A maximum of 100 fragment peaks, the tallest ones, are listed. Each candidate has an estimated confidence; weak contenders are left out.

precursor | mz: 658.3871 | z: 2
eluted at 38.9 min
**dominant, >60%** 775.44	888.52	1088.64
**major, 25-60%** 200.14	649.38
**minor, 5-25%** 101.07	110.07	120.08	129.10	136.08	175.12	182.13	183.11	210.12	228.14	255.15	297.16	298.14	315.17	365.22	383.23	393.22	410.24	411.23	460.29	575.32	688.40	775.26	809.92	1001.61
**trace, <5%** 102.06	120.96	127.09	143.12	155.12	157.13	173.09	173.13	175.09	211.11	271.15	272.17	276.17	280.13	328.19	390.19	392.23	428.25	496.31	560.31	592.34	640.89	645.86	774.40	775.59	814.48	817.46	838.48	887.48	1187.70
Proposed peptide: QVSLLSLDALTR
ID confidence: 0.99
Could also be: n/a
PTMs: none | Precursor mass error: +6.8 ppm | Intensity explained: 73% | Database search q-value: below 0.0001 | Protein match: MOSC domain-containing protein (C3Y92_00775, A0A4P6HX78) | Protein positions: 42-53 | Precursor neutral mass: 1314.760 Da | Stretches of unproven order: A9-L10
Assigned peaks:
m/z 101.07: a1
m/z 175.12: y1
m/z 200.14: a2
m/z 210.12: b2-H2O
m/z 211.11: b2-NH3
m/z 228.14: b2
m/z 276.17: y2
m/z 297.16: b3-H2O
m/z 298.14: b3-NH3
m/z 315.17: b3
m/z 410.24: b4-H2O
m/z 411.23: b4-NH3
m/z 428.25: b4
m/z 460.29: y4
m/z 575.32: y5
m/z 649.38: parent-H2O^2+
m/z 688.40: y6
m/z 775.44: y7
m/z 838.48: b8-H2O
m/z 888.52: y8
m/z 1001.61: y9
m/z 1088.64: y10
m/z 1187.70: y11

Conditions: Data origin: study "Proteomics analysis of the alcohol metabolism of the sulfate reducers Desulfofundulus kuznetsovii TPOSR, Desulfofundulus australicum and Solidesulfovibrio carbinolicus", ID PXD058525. Digestion of the proteins employed trypsin. Spectra were acquired by HCD fragmentation; the instrument was Orbitrap Exploris 480.